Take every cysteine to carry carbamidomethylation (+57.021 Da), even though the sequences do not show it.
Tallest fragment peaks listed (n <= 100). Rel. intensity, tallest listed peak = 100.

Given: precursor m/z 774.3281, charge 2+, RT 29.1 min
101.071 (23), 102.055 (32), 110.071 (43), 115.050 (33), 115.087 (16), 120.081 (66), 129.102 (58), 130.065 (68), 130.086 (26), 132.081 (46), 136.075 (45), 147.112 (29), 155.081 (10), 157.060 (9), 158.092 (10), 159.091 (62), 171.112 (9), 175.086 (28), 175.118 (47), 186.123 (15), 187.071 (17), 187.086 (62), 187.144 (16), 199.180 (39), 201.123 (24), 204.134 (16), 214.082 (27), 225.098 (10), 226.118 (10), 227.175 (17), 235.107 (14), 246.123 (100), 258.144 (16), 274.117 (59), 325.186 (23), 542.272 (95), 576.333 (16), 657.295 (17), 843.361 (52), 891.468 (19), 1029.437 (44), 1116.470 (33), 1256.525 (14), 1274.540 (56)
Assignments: 175.12 is y1 +R, 542.27 is y4 +GYF, 657.30 is y5 +D, 843.36 is y7 +GE, 1029.44 is y8 +W, 1116.47 is y9 +S, 1274.54 is y11 +GT, 274.12 is b2 +SW, 158.09 is y1-NH3, 1256.53 is y11-H2O, 246.12 is a2, 187.07 is internal GE, 102.06 is immonium E, 120.08 is immonium F, 136.08 is immonium Y, 159.09 is immonium W
Matches:
* SWGTSWGEDGYFR | 99%
Modifications: none
Molecular formula: C71H90N18O22
Matched intensity: 51%
Bond coverage: 7 of 12
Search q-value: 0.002
Neutral mass: 1546.642 Da
Cleavage: one end was not made by the enzyme

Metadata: This one is from Equus caballus. Experimental condition: material: synovial fluid; extract: ProteoMiner depleted. Digestion enzyme: trypsin. Measured on Q Exactive.